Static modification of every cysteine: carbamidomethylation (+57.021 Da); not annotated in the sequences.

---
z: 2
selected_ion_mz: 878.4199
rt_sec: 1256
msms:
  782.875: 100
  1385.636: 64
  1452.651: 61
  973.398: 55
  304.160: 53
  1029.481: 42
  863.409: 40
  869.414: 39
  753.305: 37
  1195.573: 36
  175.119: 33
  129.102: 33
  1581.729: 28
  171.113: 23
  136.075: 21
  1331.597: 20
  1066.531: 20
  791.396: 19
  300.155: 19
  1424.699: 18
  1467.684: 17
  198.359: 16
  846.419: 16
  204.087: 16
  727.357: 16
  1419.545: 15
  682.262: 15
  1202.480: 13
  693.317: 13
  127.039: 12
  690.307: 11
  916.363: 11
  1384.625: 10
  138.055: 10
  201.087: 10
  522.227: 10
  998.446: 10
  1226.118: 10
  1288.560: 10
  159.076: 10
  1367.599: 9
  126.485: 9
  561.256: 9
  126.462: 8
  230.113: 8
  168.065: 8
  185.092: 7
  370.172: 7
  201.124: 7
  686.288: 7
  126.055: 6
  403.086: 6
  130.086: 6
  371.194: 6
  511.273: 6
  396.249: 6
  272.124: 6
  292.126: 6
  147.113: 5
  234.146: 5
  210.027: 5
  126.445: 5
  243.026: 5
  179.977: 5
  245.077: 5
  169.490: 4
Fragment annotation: {"y1": 175.119, "y2": 304.160, "y4": 561.256, "y5": 690.307, "y8": 1029.481, "y13++": 791.396, "b3": 272.124, "b7": 727.357, "b10": 1066.531, "b11": 1195.573, "b13": 1452.651, "b14": 1581.729, "y12-NH3": 1467.684, "y13-NH3++": 782.875, "precursor-H2O++": 869.414, "internal SP": 185.092}
Peptide call: SSPPMARPIEEQEER 99%
PTMs: none; Calculated monoisotopic mass: 1754.8257 Da; Mass error: -0.3 ppm; Share of listed intensity explained: 42%; Backbone bonds with an ion: 7 of 14; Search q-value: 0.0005; Source protein: Oxysterol-binding protein (SMACR_02977, A0A8S8ZZK9); Position in protein: 308-322; Precursor neutral mass: 1754.825 Da

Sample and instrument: The sample was obtained from Sordaria macrospora. Sample conditions: strain: R19027 (wild type); genotype: wild type; genome: PRJNA391581; material: mycelium; time: 7 days; medium: BMM liquid medium; method: trypsin digestion, pH 8. Digestion of the proteins employed trypsin.